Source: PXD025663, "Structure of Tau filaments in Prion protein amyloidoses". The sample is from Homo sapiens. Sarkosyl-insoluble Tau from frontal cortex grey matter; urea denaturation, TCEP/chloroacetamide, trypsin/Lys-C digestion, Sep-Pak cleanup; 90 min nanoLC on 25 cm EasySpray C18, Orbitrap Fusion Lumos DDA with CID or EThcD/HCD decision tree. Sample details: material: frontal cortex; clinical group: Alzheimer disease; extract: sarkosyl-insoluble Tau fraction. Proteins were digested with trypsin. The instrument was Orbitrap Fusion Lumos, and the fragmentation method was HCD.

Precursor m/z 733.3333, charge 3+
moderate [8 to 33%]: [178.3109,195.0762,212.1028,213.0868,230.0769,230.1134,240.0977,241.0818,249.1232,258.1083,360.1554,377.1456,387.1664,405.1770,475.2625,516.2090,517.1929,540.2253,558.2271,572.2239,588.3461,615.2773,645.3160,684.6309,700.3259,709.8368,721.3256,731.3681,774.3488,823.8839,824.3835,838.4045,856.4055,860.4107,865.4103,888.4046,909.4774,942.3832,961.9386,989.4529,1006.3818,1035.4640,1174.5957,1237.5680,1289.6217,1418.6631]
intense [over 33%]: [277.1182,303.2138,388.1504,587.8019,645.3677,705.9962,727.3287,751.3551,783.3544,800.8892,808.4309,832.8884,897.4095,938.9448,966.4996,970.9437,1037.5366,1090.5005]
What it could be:
  QEFEVM[Oxidation]EDHAGTYGLGDRK - 99%
Modified residues: oxidation on M6
Chemical formula: C93H140N26O34S
Explained intensity: 77%
Bonds covered: 16 of 18
Protein: Microtubule-associated protein tau (MAPT, P10636)
Residues: 6-24
Taxon: Homo sapiens
Fragment ions: y9 (966.4996), y14^2 (783.3544), y10 (1037.5366), precursor-H2O^3 (727.3287), y15^2 (832.8884), y6 (645.3677), EF internal (277.1182), y17^2 (970.9437), y15-CH4SO^2 (800.8892), y17-CH4SO^2 (938.9448), y14-CH4SO^2 (751.3551), y11^2 (587.8019), b3-NH3 (388.1504), y7 (808.4309), y16^2 (897.4095), y2 (303.2138), a2 (230.1134), b2-H2O (240.0977), y4 (475.2625), y11 (1174.5957), b2 (258.1083), y13^2 (709.8368), b2-NH3 (241.0818), y16-CH4SO^2 (865.4103), b9-H2O^2 (572.2239), b4-NH3 (517.1929), y16-H2O^2 (888.4046), y12^2 (645.3160), b8-H2O (1006.3818), EF-CO internal (249.1232), y8 (909.4774), b4-H2O (516.2090), y5 (588.3461), y15-H2O^2 isotope (824.3835), y12 (1289.6217), y13 (1418.6631), y14-H2O^2 (774.3488), y17-H2O^2 (961.9386), b3 (405.1770), y15-H2O^2 (823.8839), y18^2 (1035.4640), b5-H2O (615.2773), b3-H2O (387.1664)
Likely co-fragmented peptide: NDFTEEEEAQVR, 2+, precursor 733.82. Ions: b2 (230.0769), b3 (377.1456), y6 (731.3681), y7 (860.4107), y8 (989.4529), y9 (1090.5005), y10 (1237.5680)